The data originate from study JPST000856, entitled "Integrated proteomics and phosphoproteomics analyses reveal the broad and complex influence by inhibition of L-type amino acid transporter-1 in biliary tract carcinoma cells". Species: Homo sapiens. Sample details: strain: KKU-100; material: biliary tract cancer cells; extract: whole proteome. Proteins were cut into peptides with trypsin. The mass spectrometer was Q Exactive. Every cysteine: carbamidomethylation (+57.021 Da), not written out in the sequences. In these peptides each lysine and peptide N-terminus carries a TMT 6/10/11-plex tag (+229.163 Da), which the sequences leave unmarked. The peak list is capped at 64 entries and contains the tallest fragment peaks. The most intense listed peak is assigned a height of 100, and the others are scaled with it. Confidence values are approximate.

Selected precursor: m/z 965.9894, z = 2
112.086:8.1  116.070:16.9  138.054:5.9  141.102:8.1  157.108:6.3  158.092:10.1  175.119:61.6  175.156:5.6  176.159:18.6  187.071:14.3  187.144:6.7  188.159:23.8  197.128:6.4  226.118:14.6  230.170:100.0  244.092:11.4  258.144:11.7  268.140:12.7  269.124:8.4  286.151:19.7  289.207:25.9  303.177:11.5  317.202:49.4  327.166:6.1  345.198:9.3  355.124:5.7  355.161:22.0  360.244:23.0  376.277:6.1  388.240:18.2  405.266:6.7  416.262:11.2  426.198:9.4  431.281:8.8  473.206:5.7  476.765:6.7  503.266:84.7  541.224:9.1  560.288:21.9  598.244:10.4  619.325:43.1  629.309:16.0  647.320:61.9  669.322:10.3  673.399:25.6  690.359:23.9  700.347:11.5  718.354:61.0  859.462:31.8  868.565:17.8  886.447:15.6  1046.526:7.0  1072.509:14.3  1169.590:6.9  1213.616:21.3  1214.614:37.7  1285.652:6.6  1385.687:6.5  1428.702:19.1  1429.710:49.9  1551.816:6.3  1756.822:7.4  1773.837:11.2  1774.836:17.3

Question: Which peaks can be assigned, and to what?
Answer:
- 175.12: y1 +R
- 303.18: y2 +Q
- 416.26: y3 +L
- 673.40: y6 +GVT
- 859.46: y8 +GE
- 1213.62: y12
- 1428.70: y15 +GSA
- 317.20: b1 +S
- 388.24: b2 +A
- 503.27: b3 +D
- 560.29: b4 +G
- 647.32: b5 +S
- 718.35: b6 +A
- 886.45: b8 +PA
- 1072.51: b10 +GE
- 157.11: y1-H2O
- 158.09: y1-NH3
- 286.15: y2-NH3
- 629.31: b5-H2O
- 700.35: b6-H2O
- 289.21: a1
- 360.24: a2
- 619.33: a5
- 690.36: a6
- 187.07: int. AD
- 226.12: int. PAG
- 244.09: int. ADG
- 258.14: int. GVT
- 327.17: int. SAPA
- 355.16: int. PAGE
- 541.22: int. PAGEGE
- 112.09: imm. R-NH3
- 230.17: intact tag

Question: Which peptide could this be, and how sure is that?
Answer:
1. SADGSAPAGEGEGVTLQR | 99%

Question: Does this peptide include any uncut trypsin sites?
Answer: No, none.

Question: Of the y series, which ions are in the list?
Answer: y1, y2, y3, y6, y8, y12 and y15.